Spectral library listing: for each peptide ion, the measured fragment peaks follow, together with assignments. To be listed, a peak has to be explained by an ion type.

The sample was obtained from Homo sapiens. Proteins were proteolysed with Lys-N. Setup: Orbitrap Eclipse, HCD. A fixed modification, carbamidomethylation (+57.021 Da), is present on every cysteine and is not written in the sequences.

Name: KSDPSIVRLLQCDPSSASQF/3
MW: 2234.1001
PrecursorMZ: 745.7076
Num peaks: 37
120.081 347 Imm-F
131.081 58 internal SA-CO
159.076 108 internal SA
166.086 258 y1
185.092 65 internal PS
198.087 44 internal SQ-H2O
216.097 299 internal SQ
276.065 57 internal CD
276.133 268 y2-H2O
277.116 291 y2-NH3
294.144 115 y2
331.160 345 b3
364.148 174 y3-NH3
381.176 60 y3
442.253 42 b8(2+)
555.332 101 b10(2+)
619.364 214 b11(2+)
699.376 82 b12(2+)
747.896 45 b13-H2O(2+)
748.389 50 b13-NH3(2+)
748.888 68 b13-NH3(2+)+i
756.894 999 b13(2+)
805.425 59 b14(2+)
839.928 115 b15-H2O(2+)
840.434 171 b15-H2O(2+)+i
848.934 245 b15(2+)
883.450 327 b16-H2O(2+)
892.453 202 b16(2+)
918.966 139 b17-H2O(2+)
927.971 178 b17(2+)
928.469 227 b17(2+)+i
962.480 126 b18-H2O(2+)
962.980 190 b18-NH3(2+)
971.490 92 b18(2+)
1109.664 76 b10
1237.732 44 b11
1512.781 146 b13
Est. probability: 0.99

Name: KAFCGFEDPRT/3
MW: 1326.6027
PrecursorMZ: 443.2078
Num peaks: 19
120.081 891 Imm-F
133.043 48 Imm-C(cam)
177.102 55 internal GF-CO
187.112 45 y3(2+)
205.097 37 internal GF
218.060 36 internal CG
254.160 127 internal PR
276.166 28 y2
308.105 26 internal FC
356.191 40 y3-NH3
365.126 57 internal FCG
373.219 999 y3
488.250 37 y4
536.267 37 a5
547.231 75 b5-NH3
564.260 206 b5
599.277 35 y5-H2O
617.289 97 y5
711.328 80 b6
Est. probability: 0.99

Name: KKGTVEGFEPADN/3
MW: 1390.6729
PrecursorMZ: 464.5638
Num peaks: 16
120.081 498 Imm-F
129.102 798 b2(2+)
133.060 999 y1
230.077 150 y2-H2O
231.061 193 y2-NH3
248.087 265 y2
284.124 560 internal PAD
399.156 75 y4-NH3
424.241 141 b8(2+)
488.757 224 b9(2+)
537.289 117 b10(2+)
643.367 130 b6
700.401 132 b7
829.450 126 b8-H2O
847.472 331 b8
976.517 469 b9
Est. probability: 0.99

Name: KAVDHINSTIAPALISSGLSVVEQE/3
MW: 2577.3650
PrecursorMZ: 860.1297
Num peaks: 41
130.050 89 y1-H2O
141.102 111 b3-H2O(2+)
148.060 265 y1
169.097 222 internal AP
201.124 102 internal IS
229.119 162 internal VE
240.134 122 internal APA
258.108 575 y2-H2O
259.091 309 y2-NH3
276.118 361 y2
282.181 232 b3-NH3
353.217 83 internal IAPA
387.151 100 y3-H2O
388.135 166 y3-NH3
395.265 94 internal PALI
405.161 94 y3
474.749 208 b9-H2O(2+)
483.752 207 b9(2+)
531.285 222 b10-H2O(2+)
540.296 200 b10(2+)
567.303 80 b11-NH3(2+)
575.813 439 b11(2+)
624.340 197 b12(2+)
659.858 618 b13(2+)
664.377 138 b6
716.400 619 b14(2+)
772.941 221 b15(2+)
879.482 163 b18-H2O(2+)
888.483 142 b18(2+)
945.031 117 b19(2+)
948.483 126 b9-H2O
966.502 164 b9
979.530 209 b20-H2O(2+)
988.547 79 b20(2+)
1061.562 137 b10-H2O
1079.583 405 b10
1132.604 115 b11-H2O
1150.620 999 b11
1318.709 155 b13
1431.794 194 b14
1544.887 113 b15
Est. probability: 0.99